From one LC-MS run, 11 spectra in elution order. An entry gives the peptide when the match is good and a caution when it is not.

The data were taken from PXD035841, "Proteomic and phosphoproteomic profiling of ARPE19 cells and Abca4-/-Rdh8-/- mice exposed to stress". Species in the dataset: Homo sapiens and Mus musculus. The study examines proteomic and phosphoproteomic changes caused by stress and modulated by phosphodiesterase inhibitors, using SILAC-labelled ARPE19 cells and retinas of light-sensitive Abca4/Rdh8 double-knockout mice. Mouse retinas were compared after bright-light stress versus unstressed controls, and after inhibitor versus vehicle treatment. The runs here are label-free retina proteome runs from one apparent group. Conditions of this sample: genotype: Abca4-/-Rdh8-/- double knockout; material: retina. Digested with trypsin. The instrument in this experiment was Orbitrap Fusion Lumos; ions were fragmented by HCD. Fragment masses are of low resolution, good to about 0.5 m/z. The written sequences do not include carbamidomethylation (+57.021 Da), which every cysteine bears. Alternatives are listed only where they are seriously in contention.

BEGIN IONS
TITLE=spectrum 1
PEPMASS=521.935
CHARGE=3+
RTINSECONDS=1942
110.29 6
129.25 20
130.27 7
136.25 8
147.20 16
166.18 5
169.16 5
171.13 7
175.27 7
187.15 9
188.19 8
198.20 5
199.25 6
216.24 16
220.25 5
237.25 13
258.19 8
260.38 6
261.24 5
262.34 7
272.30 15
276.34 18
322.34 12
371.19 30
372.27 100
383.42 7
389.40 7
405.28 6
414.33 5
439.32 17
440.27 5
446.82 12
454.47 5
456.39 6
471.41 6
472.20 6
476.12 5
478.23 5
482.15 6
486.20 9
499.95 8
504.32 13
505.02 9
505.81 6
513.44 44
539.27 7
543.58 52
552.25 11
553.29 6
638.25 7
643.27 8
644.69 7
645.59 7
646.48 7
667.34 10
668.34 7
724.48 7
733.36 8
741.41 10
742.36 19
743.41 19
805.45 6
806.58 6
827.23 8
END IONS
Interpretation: none found
Observed mass: 1562.783 Da

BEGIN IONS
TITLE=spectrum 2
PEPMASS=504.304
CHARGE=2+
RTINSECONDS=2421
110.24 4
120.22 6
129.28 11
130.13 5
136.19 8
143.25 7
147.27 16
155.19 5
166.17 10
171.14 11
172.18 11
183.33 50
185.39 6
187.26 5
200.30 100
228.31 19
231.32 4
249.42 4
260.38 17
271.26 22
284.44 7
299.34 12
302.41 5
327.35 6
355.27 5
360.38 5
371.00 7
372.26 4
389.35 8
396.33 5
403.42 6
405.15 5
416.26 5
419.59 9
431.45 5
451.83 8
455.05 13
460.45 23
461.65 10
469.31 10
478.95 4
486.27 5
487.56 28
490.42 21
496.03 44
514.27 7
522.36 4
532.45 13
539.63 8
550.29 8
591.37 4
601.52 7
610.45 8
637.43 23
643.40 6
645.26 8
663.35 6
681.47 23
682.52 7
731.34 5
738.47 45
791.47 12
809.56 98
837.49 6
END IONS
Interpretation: no confident match
Observed mass: 1006.593 Da

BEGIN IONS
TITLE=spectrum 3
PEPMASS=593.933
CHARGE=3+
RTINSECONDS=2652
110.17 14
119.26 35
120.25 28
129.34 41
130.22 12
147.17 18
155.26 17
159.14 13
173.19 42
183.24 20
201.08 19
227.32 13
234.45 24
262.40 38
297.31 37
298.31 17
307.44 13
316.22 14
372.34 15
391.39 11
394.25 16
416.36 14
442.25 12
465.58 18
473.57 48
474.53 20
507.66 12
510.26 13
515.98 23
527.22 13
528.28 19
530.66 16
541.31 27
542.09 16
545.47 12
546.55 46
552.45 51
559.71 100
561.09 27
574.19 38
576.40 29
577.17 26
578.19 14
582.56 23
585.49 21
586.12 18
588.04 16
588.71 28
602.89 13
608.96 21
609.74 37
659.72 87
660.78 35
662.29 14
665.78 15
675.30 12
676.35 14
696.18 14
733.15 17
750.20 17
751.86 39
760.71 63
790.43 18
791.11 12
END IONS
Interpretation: not identified
Observed mass: 1778.777 Da

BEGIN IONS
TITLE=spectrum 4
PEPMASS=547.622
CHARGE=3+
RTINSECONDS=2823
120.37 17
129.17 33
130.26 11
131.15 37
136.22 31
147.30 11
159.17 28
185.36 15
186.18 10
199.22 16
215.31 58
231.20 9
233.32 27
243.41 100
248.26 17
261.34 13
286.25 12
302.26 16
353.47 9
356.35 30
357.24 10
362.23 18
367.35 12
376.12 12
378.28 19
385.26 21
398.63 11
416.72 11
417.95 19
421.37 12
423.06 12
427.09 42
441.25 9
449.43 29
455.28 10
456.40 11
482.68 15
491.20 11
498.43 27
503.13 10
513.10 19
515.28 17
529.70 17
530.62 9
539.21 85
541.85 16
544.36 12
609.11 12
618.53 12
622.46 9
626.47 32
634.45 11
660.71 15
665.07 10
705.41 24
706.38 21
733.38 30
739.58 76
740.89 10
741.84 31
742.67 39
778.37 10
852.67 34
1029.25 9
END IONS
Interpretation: SAYYKPLLSAEEAAK (prob. 0.50) or another sequence or form (prob. 0.50)
Observed mass: 1639.844 Da
Peak annotations:
- b4^2+, 243.41
- a2, 131.15
- y1-18, 129.17
- Imm-Y, 136.22
- y13^2+, 741.84
- b2, 159.17
- y7, 705.41
- y10^2+, 515.28
- precursor-18^3+, 541.85
- y12^2+, 660.71
- y6, 618.53
- y1, 147.30
- y7^2+, 353.47

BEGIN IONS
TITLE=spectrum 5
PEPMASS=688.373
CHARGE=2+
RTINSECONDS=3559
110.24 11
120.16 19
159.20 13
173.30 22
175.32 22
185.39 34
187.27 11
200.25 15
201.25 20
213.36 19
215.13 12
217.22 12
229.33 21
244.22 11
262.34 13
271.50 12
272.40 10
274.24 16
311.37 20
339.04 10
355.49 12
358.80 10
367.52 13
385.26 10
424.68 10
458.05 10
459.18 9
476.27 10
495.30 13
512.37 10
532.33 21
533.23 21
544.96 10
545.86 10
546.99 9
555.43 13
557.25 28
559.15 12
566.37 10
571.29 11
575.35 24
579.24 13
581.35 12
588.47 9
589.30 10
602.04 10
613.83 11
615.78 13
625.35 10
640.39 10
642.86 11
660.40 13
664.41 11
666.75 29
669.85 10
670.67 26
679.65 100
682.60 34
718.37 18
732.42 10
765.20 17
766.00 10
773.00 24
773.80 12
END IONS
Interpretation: QAALQVADGFISR (prob. 0.50) or another sequence or form (prob. 0.50)
Observed mass: 1374.731 Da
Peak annotations:
- precursor-18^2+, 679.65
- b7, 682.60
- y1, 175.32
- Imm-F, 120.16
- b2, 200.25
- b5-17, 495.30
- y2, 262.34
- b7-18, 664.41
- b5, 512.37

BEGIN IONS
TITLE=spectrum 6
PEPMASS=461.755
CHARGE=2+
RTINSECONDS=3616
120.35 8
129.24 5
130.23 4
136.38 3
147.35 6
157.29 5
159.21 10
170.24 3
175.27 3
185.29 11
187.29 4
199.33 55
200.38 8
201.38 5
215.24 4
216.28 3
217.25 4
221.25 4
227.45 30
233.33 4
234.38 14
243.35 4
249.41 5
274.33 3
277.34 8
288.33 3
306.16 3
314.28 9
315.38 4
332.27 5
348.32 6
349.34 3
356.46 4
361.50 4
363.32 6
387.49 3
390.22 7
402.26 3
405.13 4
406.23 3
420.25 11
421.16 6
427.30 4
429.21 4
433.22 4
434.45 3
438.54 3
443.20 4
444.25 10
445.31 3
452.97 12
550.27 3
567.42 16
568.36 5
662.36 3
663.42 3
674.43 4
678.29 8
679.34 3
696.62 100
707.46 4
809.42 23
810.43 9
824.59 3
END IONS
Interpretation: ILEFWSK (prob. 0.95)
Mods: none
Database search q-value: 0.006
Observed mass: 921.495 Da
Peak annotations:
- y5, 696.62
- a2, 199.33
- b2, 227.45
- y6, 809.42
- y4, 567.42
- y2, 234.38
- precursor-18^2+, 452.97
- y3, 420.25
- Imm-W, 159.21
- y6 13C, 810.43
- Imm-F, 120.35
- y1, 147.35
- y4 13C, 568.36
- b3, 356.46

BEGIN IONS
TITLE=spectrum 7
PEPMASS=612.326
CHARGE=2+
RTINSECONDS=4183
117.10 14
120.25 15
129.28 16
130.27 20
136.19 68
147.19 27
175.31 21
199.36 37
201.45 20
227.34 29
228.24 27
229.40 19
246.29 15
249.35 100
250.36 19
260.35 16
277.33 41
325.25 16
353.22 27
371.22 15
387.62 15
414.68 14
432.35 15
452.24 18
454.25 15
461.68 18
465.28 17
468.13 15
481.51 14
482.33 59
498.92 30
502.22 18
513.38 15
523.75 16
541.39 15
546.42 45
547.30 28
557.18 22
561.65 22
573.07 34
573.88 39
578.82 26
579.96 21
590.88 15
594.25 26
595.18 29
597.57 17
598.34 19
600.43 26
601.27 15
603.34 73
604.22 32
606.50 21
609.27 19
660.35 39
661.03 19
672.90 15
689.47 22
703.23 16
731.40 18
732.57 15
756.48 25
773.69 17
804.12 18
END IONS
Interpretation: LYTWVEWVK (prob. 0.85) or another sequence or form (prob. 0.15)
Mods: none
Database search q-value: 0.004
Observed mass: 1222.637 Da
Peak annotations:
- a2, 249.35
- precursor-18^2+, 603.34
- Imm-Y, 136.19
- b4-18, 546.42
- b2, 277.33
- y5, 660.35
- y1, 147.19
- y1-18, 129.28
- y2, 246.29
- y3, 432.35

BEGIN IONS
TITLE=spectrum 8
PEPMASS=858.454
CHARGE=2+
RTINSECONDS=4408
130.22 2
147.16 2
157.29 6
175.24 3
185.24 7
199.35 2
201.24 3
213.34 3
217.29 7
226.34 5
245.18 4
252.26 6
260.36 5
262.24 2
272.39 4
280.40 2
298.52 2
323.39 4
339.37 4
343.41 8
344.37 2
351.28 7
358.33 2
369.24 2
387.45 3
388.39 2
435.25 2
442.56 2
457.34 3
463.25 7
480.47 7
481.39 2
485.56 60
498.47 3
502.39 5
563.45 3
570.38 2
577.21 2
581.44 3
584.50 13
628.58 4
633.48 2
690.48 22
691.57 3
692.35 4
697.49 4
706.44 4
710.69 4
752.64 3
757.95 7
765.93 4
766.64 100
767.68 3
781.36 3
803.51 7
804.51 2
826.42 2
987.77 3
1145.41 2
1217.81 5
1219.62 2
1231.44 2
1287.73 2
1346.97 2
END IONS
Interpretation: unknown
Observed mass: 1714.893 Da

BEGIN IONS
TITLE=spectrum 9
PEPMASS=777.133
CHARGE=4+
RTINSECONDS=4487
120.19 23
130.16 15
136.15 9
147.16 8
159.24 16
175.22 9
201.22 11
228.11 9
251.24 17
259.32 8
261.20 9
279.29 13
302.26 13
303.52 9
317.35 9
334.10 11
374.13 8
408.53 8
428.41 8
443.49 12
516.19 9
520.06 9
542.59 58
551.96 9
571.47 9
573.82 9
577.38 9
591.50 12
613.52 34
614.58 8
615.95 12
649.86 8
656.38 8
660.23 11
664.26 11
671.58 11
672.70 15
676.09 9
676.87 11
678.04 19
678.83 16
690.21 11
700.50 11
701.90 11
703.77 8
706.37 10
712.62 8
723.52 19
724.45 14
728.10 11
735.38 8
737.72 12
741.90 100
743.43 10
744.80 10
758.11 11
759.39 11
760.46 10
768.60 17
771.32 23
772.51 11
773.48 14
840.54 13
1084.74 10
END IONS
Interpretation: FMEYPHFPPLSTFGGAEEEVVQAPQGIK (prob. 0.99)
Mods: none
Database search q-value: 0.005
Observed mass: 3104.503 Da
Peak annotations:
- y7, 741.90
- y5, 542.59
- y6, 613.52
- Imm-F, 120.19
- y7-18, 723.52
- a2, 251.24
- y8, 840.54
- b2, 279.29
- y14^2+, 728.10
- y3, 317.35
- Imm-Y, 136.15
- b4, 571.47
- b2-18, 261.20
- y1, 147.16
- y4-17, 428.41
- y6 13C, 614.58

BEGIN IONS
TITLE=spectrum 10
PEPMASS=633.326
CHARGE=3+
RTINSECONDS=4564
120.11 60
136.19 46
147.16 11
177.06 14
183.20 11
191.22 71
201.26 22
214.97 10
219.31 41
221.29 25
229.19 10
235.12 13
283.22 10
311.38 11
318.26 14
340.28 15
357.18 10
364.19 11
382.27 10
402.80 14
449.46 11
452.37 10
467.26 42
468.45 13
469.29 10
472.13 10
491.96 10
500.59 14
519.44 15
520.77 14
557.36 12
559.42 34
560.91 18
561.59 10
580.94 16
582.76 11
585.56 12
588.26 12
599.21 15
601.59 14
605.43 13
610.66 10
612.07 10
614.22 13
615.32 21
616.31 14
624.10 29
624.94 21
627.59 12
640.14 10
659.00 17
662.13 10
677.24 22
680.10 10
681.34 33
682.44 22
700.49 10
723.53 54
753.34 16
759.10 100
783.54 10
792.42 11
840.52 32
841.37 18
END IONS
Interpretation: AFYAELYHIISSNLEK (prob. 0.65) or another sequence or form (prob. 0.35)
Observed mass: 1896.956 Da
Peak annotations:
- y13^2+, 759.10
- a2, 191.22
- Imm-F, 120.11
- y12^2+, 723.53
- Imm-Y, 136.19
- b2, 219.31
- y14^2+, 840.52
- y6 or b6-18, 677.24
- y11^2+, 659.00
- y9^2+, 520.77
- precursor-18^3+, 627.59
- b3-18, 364.19
- y1, 147.16
- y8^2+, 452.37
- b3, 382.27

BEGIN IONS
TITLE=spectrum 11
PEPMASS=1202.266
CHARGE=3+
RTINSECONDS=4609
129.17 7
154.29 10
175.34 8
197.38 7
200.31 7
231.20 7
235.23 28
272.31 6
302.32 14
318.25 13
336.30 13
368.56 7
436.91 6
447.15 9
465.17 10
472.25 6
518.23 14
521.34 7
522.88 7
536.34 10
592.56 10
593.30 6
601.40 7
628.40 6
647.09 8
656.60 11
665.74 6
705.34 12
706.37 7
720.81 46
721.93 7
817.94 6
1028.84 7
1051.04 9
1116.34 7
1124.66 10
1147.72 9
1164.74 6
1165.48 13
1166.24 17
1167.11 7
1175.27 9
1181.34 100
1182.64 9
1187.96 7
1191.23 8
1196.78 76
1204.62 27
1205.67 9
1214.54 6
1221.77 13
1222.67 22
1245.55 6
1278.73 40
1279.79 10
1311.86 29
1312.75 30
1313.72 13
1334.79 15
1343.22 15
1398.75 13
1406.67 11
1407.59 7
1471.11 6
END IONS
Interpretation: no confident match
Observed mass: 3603.776 Da